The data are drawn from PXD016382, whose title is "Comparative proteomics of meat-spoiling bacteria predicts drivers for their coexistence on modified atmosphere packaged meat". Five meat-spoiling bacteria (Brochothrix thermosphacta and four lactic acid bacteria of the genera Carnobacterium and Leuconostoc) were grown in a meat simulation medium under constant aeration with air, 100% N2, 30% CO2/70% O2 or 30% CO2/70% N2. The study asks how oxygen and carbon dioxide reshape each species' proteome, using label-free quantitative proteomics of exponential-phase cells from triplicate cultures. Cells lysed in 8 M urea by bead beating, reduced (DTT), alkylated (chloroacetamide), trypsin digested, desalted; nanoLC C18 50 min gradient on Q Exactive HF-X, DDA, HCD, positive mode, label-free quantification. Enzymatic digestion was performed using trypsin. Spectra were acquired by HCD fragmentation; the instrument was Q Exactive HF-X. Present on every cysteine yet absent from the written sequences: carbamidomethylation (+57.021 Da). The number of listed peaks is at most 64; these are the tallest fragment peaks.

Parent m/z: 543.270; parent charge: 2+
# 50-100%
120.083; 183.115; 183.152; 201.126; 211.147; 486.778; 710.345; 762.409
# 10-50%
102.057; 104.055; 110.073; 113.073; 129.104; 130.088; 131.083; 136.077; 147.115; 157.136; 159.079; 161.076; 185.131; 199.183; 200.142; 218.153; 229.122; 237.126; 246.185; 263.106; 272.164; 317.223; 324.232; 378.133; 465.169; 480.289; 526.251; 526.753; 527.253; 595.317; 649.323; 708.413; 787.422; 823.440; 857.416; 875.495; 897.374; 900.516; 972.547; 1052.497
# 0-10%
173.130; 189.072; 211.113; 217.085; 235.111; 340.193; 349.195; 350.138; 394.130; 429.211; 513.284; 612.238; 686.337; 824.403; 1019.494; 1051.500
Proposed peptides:
#1 EVFDDYAVK | 99%
Mods: none | Formula: C50H72N10O17 | Matched intensity: 37% | Bond coverage: 7 of 8 | Source protein: Tyrosine decarboxylase (tdc, A0AAW9K3Z8) | Species: Carnobacterium maltaromaticum | Precursor neutral mass: 1084.525 Da | Order not shown by the fragments: E1-V2
Identified fragments: 102.057 a1 | 120.083 imm(F) | 129.104 y1-H2O | 130.088 y1-NH3 | 136.077 imm(Y) | 147.115 y1 | 201.126 a2 | 211.113 b2-H2O | 229.122 b2 | 246.185 y2 | 317.223 y3 | 350.138 internal DYA | 378.133 internal FDD | 394.130 internal DDY | 429.211 y7²⁺ | 465.169 internal DDYA | 480.289 y4 | 595.317 y5 | 710.345 y6 | 857.416 y7
Further peaks fit a co-eluting peptide: LPIISNTEAK [z=2] - 211.147 b2 | 218.153 y2 | 324.232 b3 | 649.323 y6 | 762.409 y7 | 875.495 y8 | 972.547 y9